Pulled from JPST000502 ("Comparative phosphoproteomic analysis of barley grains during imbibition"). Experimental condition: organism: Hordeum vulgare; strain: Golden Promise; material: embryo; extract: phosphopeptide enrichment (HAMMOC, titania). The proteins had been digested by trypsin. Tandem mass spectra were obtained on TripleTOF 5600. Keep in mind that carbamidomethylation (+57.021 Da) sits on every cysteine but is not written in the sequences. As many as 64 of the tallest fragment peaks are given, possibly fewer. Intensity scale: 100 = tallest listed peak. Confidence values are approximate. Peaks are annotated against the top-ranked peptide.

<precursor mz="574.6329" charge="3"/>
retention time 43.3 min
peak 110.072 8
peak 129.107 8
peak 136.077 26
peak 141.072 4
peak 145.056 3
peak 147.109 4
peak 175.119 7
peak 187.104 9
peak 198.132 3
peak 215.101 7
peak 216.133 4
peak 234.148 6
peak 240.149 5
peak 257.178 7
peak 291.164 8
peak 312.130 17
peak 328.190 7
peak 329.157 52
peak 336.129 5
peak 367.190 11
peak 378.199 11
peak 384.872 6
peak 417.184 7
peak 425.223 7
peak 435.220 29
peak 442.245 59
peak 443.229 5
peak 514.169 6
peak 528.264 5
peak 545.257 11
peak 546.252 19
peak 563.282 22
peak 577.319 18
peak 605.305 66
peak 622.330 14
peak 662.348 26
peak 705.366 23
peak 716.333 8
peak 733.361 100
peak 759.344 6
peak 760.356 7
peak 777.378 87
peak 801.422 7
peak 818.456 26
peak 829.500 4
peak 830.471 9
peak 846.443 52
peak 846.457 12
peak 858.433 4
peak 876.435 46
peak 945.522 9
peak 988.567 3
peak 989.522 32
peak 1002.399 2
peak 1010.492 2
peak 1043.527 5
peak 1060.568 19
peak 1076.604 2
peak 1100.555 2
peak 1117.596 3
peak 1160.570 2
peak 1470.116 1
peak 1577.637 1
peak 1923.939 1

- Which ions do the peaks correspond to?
  234.148 y_2 +SK, 291.164 y_3 +G, 378.199 y_4 +S, 435.220 y_5 +G, 563.282 y_6 +Q, 662.348 y_7 +V, 777.378 y_8 +D, 876.435 y_9 +V, 989.522 y_10 +L, 1117.596 y_11 +Q, 329.157 b_3 +RGD, 442.245 b_4 +L, 605.305 b_5 +Y, 733.361 b_6 +Q, 367.190 b_6(2+), 846.443 b_7 +L, 945.522 b_8 +V, 216.133 y_2-18, 546.252 y_6-17, 760.356 y_8-17, 858.433 y_9-18, 1100.555 y_11-17, 312.130 b_3-17, 716.333 b_6-17, 1043.527 b_9-17, 705.366 a_6, 818.456 a_7, 215.101 int. VD, 136.077 immonium Y

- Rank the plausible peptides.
  #1 RGDLYQLVDVQGSGSK 99%

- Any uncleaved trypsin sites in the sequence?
  n = 1; after R1.